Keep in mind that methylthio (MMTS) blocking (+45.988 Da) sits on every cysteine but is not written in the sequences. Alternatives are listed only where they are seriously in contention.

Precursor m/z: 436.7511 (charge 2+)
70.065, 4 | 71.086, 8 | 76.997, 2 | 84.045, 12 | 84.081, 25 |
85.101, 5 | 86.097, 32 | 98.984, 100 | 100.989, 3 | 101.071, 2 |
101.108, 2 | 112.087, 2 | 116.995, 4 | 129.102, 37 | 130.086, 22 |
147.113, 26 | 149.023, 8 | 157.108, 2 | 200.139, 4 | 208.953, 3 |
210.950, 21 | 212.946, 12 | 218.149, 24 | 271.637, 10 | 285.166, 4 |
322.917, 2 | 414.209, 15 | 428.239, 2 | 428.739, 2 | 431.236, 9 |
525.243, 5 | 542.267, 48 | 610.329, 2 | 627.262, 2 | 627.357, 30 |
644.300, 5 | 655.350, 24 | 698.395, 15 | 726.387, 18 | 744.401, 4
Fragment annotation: 84.045 is immonium E-H2O | 84.081 is immonium K-NH3 | 86.097 is immonium L/I | 101.071 is immonium Q | 101.108 is immonium K | 112.087 is immonium R-NH3 | 129.102 is y1-H2O | 130.086 is y1-NH3 | 147.113 is y1 | 200.139 is y2-H2O | 218.149 is y2 | 271.637 is b4++ | 285.166 is b2 | 414.209 is b3 | 428.239 is precursor-NH3++ | 525.243 is b4-NH3 | 542.267 is b4 | 627.357 is a5 | 655.350 is b5 | 698.395 is a6 | 726.387 is b6
Proposed sequence: RQEQIAK (70%)
Neutral mass: 871.488 Da

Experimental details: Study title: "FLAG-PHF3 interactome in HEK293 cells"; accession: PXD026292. The sample derives from Homo sapiens. Conditions of this sample: strain: HEK293T; material: cells (anti-FLAG immunoprecipitate); time: 48 h after transfection; extract: glycine eluate, trypsin digest. Digested with trypsin. Instrument = Q Exactive; fragmentation = HCD.